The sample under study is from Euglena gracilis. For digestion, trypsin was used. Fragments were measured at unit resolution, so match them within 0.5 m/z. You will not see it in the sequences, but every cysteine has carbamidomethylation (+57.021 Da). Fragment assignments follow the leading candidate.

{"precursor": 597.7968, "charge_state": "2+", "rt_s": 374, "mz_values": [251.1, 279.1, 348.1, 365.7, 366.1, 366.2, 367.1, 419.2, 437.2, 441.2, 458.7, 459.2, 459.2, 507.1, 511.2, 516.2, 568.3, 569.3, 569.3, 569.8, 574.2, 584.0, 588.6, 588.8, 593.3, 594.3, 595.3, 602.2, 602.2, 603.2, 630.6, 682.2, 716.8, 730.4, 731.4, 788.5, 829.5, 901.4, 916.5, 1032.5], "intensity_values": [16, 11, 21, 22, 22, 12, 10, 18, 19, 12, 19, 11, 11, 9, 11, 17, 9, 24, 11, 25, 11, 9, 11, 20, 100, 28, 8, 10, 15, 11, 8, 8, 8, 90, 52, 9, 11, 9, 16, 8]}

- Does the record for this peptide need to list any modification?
  Yes. Modification(s): a diglycine remnant of ubiquitin on K7.

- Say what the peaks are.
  [(593.3, "y4"), (730.4, "y5"), (365.7, "y5^2"), (829.5, "y6"), (916.5, "y7"), (458.7, "y7^2"), (279.1, "b2"), (366.1, "b3"), (602.2, "b5"), (901.4, "b7"), (348.1, "b3-18"), (251.1, "a2"), (437.2, "a4"), (574.2, "a5"), (588.8, "prec-18^2"), (594.3, "y4 iso1"), (731.4, "y5 iso1")]

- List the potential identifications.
  YDSVHGK(+114.04)FK
How sure: almost certain, 98%
Other contenders: none

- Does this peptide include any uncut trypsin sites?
  None present.

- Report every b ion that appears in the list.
  b2, b3, b5 and b7.